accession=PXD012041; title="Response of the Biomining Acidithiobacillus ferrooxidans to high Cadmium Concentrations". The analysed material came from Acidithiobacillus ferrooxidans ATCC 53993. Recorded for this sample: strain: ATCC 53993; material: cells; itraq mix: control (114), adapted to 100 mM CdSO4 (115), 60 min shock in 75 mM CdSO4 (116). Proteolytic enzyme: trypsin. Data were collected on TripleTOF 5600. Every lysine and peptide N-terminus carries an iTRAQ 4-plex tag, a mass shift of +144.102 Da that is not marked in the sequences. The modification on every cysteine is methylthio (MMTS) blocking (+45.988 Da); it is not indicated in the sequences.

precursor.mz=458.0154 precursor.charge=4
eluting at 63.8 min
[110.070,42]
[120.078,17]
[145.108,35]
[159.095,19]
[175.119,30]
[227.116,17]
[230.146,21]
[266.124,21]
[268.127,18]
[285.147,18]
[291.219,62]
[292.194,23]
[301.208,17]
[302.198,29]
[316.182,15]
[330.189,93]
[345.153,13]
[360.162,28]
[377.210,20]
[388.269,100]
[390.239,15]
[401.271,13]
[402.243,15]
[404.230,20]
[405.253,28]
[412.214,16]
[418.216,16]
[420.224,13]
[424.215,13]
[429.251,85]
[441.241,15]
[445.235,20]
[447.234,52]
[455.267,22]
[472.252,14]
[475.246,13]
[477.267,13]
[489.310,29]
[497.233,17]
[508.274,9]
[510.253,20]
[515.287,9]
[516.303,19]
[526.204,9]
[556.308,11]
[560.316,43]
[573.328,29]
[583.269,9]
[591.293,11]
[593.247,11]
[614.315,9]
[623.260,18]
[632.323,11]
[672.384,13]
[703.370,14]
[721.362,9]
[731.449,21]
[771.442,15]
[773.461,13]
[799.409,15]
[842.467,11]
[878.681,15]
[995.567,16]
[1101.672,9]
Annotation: {"imm H": 110.070, "whole tag": 145.108, "y1": 291.219, "a2": 302.198, "b2": 330.189, "y2": 388.269, "internal PPPL": 405.253, "b3": 429.251, "b8-NH3++": 477.267, "y3": 489.310, "y5": 731.449, "y6-NH3": 842.467}
Plausible peptides: {"GQVPPPLHQEITPK": 0.90}
Mods: only the fixed ones
Calculated mass: 1828.0451 Da
Matched intensity: 38%
Protein match: ATP-dependent protease ATPase subunit HslU (hslU, B5ENS6)
Location: 38-51
Protein's organism: Acidithiobacillus ferrooxidans
Order not fixed by the main ion series: G1-Q2, P4-Q9, E10-I11